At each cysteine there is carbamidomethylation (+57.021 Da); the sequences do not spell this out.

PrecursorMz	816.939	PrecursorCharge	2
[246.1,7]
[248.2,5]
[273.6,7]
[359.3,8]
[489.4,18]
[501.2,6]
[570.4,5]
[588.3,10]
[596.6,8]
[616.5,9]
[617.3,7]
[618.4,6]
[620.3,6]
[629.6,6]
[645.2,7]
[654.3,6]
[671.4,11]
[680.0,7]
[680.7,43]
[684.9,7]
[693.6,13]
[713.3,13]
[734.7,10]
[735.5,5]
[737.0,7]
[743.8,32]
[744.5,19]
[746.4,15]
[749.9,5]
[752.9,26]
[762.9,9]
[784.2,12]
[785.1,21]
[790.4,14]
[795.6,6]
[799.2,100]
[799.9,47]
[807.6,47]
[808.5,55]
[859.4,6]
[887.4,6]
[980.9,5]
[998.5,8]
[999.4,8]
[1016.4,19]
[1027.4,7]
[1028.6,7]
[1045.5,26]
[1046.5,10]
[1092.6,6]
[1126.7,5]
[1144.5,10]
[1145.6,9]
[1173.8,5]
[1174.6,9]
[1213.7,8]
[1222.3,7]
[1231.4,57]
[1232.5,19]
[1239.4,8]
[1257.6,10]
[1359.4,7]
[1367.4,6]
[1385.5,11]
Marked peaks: y2 (248.2) | y4 (489.4) | y6 (746.4) | y9 (1045.5) | y10 (1174.6) | y11 (1231.4) | y11²⁺ (616.5) | y12²⁺ (680.7) | y13²⁺ (737.0) | b5 (588.3) | b6 (645.2) | b8 (887.4) | b9 (1016.4) | b10 (1144.5) | b11 (1257.6) | b12 (1385.5) | b12²⁺ (693.6) | b13²⁺ (743.8) | y9-H2O (1027.4) | y11-H2O (1213.7) | y12-H2O²⁺ (671.4) | b9-H2O (998.5) | b9-NH3 (999.4) | b11-H2O (1239.4) | a2 (246.1) | prec-H2O²⁺ (807.6) | y9 13C (1046.5) | b10 13C (1145.6) | y11 13C (1232.5)
Suggested sequence: CLKGEGEIEKLQTK, almost certain, 99%
Modifications: only the fixed ones; Formula: C69H121N19O24S; Monoisotopic mass: 1631.8553 Da; Matched intensity: 48%; Backbone bonds with an ion: 12 of 13; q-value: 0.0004; Organism: Homo sapiens; Precursor neutral mass: 1631.863 Da

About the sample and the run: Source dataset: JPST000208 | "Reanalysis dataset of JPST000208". The sample comes from Homo sapiens. Sample conditions: material: cultured cells; health: colorectal cancer; mixed cell lines: SW480 (non-metastatic) and SW620 (metastatic). The sample was digested using trypsin. Recorded on LTQ Orbitrap Velos. MS2 resolution: low (0.5 m/z tolerance).